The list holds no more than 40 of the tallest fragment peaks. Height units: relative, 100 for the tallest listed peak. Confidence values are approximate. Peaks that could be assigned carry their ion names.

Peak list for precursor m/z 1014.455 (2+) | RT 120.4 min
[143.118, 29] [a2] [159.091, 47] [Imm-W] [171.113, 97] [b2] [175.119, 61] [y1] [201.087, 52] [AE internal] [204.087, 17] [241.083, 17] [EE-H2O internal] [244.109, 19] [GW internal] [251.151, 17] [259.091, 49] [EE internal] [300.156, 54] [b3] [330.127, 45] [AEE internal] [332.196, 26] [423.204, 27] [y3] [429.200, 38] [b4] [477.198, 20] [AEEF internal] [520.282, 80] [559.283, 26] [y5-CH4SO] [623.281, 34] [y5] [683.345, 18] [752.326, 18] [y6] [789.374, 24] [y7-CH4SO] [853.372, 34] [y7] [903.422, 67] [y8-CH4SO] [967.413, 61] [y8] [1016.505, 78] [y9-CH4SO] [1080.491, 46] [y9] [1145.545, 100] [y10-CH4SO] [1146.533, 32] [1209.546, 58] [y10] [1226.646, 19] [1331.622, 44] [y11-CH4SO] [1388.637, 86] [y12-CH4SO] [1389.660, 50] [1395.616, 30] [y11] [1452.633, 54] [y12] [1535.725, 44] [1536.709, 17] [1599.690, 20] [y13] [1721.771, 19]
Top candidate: VAEEFGWELNTEAETM[Oxidation]R (prob. 0.99)
PTMs: oxidation on M16
Formula: C87H130N22O32S
Calculated mass: 2026.8942 Da
Share of listed intensity explained: 80%
Backbone bonds with an ion: 13 of 16
Protein: NADPH--cytochrome P450 reductase (emb-8, Q09590)
Protein positions: 220-236
Neutral mass: 2026.895 Da

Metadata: The study's record names Caenorhabditis elegans and Homo sapiens. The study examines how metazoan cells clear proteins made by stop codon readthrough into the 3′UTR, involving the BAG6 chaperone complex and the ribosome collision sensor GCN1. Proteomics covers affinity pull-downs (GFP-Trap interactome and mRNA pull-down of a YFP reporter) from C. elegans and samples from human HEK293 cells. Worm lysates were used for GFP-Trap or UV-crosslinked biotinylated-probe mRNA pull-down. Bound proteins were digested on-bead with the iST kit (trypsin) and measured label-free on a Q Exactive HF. The proteins were cleaved with trypsin. Which instrument and fragmentation? Q Exactive HF and HCD.